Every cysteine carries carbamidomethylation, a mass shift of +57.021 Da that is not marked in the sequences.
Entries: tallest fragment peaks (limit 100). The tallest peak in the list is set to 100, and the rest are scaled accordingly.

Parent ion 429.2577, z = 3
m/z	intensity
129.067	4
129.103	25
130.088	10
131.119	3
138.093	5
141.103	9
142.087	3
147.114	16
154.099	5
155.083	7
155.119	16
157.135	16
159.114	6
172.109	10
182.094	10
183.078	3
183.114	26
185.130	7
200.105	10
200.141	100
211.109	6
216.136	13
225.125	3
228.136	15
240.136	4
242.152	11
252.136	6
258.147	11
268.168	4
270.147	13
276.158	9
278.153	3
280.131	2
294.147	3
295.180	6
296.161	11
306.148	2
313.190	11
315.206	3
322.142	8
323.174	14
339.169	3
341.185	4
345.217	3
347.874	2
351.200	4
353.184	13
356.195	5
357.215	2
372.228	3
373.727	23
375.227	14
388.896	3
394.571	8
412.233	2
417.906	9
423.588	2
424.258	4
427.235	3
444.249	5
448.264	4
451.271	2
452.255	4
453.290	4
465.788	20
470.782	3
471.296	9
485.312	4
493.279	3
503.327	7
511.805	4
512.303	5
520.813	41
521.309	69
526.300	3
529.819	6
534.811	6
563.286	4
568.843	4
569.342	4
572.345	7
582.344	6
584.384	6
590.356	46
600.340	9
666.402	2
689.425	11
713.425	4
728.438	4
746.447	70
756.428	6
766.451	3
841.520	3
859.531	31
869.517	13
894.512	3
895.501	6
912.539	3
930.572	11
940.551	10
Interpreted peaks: 147.114 is y1 +K, 276.158 is y2 +E, 375.227 is y3 +V, 503.327 is y4 +K, 590.356 is y5 +S, 689.425 is y6 +V, 345.217 is y6(2+), 746.447 is y7 +G, 373.727 is y7(2+), 859.531 is y8 +L, 930.572 is y9 +A, 465.788 is y9(2+), 529.819 is y10(2+) +Q, 228.136 is b2 +NL, 356.195 is b3 +Q, 427.235 is b4 +A, 129.103 is y1-H2O, 130.088 is y1-NH3, 258.147 is y2-H2O, 357.215 is y3-H2O, 485.312 is y4-H2O, 572.345 is y5-H2O, 728.438 is y7-H2O, 841.520 is y8-H2O, 520.813 is y10-H2O(2+), 521.309 is y10-NH3(2+), 211.109 is b2-NH3, 339.169 is b3-NH3, 894.512 is b9-NH3, 200.141 is a2, 157.135 is int AL-CO, 172.109 is int QA-CO, 185.130 is int AL, 200.105 is int QA, 216.136 is int SK, 242.152 is int LQ, 313.190 is int LQA, 315.206 is int VSK, 372.228 is int GVSK, 444.249 is int SKVE
Likeliest peptide: NLQALGVSKVEK
Assignment confidence: 0.99
Modifications: none | Chemical formula: C56H100N16O18 | Precursor mass error: +8.6 ppm | Species: Homo sapiens | Precursor neutral mass: 1284.751 Da | Residues the ladder does not order: N1-L2

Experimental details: Species: Homo sapiens. Proteolytic enzyme: trypsin. Fragmented by HCD.